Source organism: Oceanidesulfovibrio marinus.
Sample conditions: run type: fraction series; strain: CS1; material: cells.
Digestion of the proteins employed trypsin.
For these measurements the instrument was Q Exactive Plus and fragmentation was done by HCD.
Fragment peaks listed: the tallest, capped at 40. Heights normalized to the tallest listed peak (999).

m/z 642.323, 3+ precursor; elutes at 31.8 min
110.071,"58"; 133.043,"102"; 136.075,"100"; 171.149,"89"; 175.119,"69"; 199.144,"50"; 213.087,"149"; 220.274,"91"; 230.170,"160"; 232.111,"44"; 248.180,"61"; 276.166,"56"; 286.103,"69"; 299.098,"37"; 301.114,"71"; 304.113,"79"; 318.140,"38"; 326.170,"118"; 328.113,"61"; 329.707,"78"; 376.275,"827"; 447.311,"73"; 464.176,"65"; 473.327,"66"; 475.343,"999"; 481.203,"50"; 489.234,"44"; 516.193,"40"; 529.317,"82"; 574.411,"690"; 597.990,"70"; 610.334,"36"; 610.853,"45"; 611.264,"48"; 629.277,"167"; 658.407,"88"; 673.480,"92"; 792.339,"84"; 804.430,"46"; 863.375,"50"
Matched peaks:
- 376.28: y1
- 475.34: y2
- 574.41: y3
- 673.48: y4
- 304.11: b3
- 516.19: b5
- 629.28: b6
- 792.34: b7
- 863.38: b8
- 286.10: b3-H2O
- 611.26: b6-H2O
- 171.15: internal VV-CO
- 199.14: internal VV
- 213.09: internal DP
- 301.11: internal AGGD
- 326.17: internal PDI
- 328.11: internal DPD
- 489.23: internal PDIY
- 133.04: Imm-C(cam)
- 136.08: Imm-Y
- 230.17: intact tag
Shortlist:
1. TSDPDIYAGGDC[Carbamidomethyl]VVVK[TMT6plex]: almost certain
Elemental formula: C80[13C]4H134N19[15N]O29S; Theoretical neutral mass: 1923.9451 Da; Intensity explained: 78%; Bond coverage: 9 of 15; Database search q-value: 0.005; Residues whose order the peaks leave open: T1-D3, P4-D5, G9-C12